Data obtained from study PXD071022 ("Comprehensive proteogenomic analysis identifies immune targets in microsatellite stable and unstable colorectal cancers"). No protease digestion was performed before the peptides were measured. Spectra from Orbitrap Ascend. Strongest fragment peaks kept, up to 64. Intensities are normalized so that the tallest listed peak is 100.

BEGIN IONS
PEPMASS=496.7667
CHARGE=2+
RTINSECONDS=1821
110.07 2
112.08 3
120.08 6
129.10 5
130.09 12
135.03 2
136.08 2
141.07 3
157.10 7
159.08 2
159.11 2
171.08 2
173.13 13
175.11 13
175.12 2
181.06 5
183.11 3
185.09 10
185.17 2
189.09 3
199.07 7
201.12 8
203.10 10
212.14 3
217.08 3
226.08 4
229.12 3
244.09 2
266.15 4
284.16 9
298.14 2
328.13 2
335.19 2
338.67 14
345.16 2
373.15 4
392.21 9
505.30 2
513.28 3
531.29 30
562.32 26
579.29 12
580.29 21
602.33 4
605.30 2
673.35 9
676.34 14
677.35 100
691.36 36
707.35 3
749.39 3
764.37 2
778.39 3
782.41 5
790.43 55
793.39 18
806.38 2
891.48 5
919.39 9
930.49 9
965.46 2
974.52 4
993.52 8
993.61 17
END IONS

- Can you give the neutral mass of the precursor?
  991.519 Da, from (m/z − 1.00728) × 2.

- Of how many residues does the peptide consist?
  10 residues long.

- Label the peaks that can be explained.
  129.10 = y1-H2O | 130.09 = y1-NH3 | 175.11 = a2 | 185.09 = b2-H2O | 203.10 = b2 | 284.16 = b3-H2O | 335.19 = y3 | 392.21 = y4 | 505.30 = y5 | 562.32 = y6 | 673.35 = y7-H2O | 691.36 = y7 | 790.43 = y8 | 891.48 = y9

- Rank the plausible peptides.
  {"TTVEGIGSTK": "99%"}

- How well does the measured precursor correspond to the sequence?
  m/z (calc) = 496.7666; error = +0.3 ppm.